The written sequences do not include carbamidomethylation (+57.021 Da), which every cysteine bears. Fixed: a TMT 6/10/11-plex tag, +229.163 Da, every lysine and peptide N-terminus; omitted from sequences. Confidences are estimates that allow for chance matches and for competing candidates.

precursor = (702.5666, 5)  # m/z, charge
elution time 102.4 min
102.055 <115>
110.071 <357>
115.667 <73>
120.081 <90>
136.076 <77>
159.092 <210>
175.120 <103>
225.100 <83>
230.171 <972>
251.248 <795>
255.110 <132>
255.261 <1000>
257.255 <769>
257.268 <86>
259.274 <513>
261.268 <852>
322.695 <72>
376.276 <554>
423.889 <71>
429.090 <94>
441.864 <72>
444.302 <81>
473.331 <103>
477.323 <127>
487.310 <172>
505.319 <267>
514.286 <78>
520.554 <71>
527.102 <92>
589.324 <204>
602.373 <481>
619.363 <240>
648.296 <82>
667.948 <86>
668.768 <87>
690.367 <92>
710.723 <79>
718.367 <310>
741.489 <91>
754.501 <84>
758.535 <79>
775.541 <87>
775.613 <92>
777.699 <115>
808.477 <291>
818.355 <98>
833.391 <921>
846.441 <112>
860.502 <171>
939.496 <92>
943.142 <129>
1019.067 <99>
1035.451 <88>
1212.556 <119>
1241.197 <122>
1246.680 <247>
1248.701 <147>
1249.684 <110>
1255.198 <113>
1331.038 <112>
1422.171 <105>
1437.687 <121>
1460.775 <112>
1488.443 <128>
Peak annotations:
mz,ion
230.171,cleaved tag
833.391,b5
376.276,y1
110.071,immonium H
718.367,b4
505.319,y2
619.363,y3
589.324,b3
487.310,y2-H2O
860.502,y6
102.055,immonium E
846.441,y11++
690.367,a4
120.081,immonium F
Suggested sequence: MVEEDHSKFNAADEDKDGALNEK
ID confidence: 0.90
Molecular formula: C139[13C]16H246N34[15N]4O51S | Precursor error: +0.1 ppm | Intensity explained: 33% | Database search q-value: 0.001 | Source protein: Reticulocalbin-3 (MGAL_10B027368, A0A8B6F3F2) | Residues: 167-189 | Observed mass: 3507.797 Da | Order not shown by the fragments: M1-E3, H6-A12, D13-D17, G18-L20

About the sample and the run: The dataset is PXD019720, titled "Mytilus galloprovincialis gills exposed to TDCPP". The sample derives from Mytilus galloprovincialis. Recorded for this sample: run type: fraction series; material: gills; mixed conditions: control, solvent control (acetone) and TDCPP 10 µg/L at 7 and 28 days; extract: high pH reversed-phase peptide fraction; fraction: fraction 3. The proteins had been digested by trypsin. The mass spectrometer was LTQ Orbitrap Elite.